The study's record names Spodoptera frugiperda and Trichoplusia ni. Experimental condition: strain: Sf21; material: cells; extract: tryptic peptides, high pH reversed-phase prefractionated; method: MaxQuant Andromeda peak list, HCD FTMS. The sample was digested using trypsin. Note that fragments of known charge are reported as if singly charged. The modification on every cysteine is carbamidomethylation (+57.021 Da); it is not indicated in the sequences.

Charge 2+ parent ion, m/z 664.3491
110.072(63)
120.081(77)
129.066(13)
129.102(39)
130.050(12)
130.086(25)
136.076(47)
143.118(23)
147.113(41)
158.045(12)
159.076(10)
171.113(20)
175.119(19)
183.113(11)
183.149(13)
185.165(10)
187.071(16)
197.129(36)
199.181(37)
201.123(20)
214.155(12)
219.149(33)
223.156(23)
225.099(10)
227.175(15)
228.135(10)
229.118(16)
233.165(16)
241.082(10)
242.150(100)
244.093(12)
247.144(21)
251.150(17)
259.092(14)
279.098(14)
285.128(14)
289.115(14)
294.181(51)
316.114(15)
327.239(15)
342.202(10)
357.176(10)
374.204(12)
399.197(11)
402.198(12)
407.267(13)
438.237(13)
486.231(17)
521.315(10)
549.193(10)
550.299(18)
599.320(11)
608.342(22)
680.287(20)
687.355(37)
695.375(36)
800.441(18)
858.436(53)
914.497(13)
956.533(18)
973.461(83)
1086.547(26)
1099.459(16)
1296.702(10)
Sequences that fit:
1. AGLLDYSSNIFK (50%)
2. AGLLDYSSNLFK (50%)
Leucine and isoleucine cannot be told apart here.
Measured neutral mass: 1326.684 Da
Labelled peaks, assuming the first: 147.113 [y1] | 294.181 [y2] | 407.267 [y3] | 608.342 [y5] | 695.375 [y6] | 858.436 [y7] | 973.461 [y8] | 1086.547 [y9] | 129.066 [b2] | 242.150 [b3] | 129.102 [y1-H2O] | 130.086 [y1-NH3] | 214.155 [a3] | 143.118 [internal-GL-CO] | 171.113 [internal-GL] | 199.181 [internal-LL-CO] | 201.123 [internal-LD-CO] | 227.175 [internal-LL] | 228.135 [internal-NI] | 229.118 [internal-LD] | 279.098 [internal-DY] | 289.115 [internal-SSN] | 342.202 [internal-LLD] | 402.198 [internal-SSNI] | 120.081 [F immonium] | 136.076 [Y immonium]